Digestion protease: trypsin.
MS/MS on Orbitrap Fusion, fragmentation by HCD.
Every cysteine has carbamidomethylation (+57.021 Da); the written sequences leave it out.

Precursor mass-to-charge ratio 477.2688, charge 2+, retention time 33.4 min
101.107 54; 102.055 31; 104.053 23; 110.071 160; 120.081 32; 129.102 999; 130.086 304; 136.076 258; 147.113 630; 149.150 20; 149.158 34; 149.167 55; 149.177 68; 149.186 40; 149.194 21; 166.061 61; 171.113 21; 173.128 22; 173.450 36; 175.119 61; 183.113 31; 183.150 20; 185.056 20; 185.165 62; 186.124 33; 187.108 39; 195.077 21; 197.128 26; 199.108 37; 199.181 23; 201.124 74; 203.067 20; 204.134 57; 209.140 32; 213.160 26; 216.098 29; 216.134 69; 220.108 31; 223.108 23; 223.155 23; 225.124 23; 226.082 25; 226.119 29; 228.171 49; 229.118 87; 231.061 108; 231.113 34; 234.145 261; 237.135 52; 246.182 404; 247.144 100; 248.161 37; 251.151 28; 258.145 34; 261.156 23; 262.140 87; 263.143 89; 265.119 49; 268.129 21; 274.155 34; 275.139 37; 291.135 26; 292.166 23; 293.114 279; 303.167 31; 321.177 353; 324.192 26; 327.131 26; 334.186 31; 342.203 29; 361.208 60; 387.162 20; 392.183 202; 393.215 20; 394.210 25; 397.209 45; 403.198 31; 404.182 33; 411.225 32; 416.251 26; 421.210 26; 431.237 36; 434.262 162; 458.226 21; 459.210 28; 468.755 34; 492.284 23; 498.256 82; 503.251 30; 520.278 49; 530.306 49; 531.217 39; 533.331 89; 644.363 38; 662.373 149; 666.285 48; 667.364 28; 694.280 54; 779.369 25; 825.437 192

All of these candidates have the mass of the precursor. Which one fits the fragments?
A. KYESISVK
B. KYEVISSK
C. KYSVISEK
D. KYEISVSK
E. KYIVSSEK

Best fit: B

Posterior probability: 0.99
Fragment ions: 147.11 y1 +K, 234.15 y2 +S, 321.18 y3 +S, 434.26 y4 +I, 533.33 y5 +V, 662.37 y6 +E, 825.44 y7 +Y, 292.17 b2 +KY, 421.21 b3 +E, 520.28 b4 +V, 129.10 y1-H2O, 130.09 y1-NH3, 216.13 y2-H2O, 303.17 y3-H2O, 416.25 y4-H2O, 644.36 y6-H2O, 274.16 b2-H2O, 275.14 b2-NH3, 403.20 b3-H2O, 404.18 b3-NH3, 503.25 b4-NH3, 101.11 a1, 393.22 a3, 492.28 a4, 468.76 p-NH3++, 324.19 int(EVI-H2O), 342.20 int(EVI), 392.18 int(YEV), 102.06 E immonium, 136.08 Y immonium